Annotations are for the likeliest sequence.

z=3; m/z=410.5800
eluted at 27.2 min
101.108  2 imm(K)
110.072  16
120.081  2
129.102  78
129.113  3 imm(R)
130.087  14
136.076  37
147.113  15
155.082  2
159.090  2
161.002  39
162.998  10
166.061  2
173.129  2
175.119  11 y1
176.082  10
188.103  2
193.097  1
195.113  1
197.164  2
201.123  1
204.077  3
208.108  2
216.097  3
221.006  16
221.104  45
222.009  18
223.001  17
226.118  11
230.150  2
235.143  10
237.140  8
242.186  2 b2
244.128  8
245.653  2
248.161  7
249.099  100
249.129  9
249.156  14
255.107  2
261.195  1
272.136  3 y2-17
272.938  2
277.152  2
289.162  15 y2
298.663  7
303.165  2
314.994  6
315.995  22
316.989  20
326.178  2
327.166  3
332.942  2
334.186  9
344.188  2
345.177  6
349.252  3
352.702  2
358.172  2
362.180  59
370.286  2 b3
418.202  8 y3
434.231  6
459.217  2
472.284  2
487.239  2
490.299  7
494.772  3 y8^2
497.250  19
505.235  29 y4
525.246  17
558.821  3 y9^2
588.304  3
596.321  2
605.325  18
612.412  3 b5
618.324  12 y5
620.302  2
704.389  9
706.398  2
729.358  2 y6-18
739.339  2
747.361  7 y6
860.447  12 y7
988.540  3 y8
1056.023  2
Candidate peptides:
- LKKLELSENR (90%)
Modifications: none; Source protein: Acidic leucine-rich nuclear phosphoprotein 32 family member B (ANP32B, Q92688); Organism: Homo sapiens; Order not shown by the fragments: none

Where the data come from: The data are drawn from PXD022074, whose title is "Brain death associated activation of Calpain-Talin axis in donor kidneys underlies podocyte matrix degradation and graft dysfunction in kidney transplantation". Sample organism: Homo sapiens. The sample: run type: fraction series; material: kidney cortex biopsy, pooled; fraction: gel slice 17. Enzyme: trypsin. What were the spectra measured on? Q Exactive HF.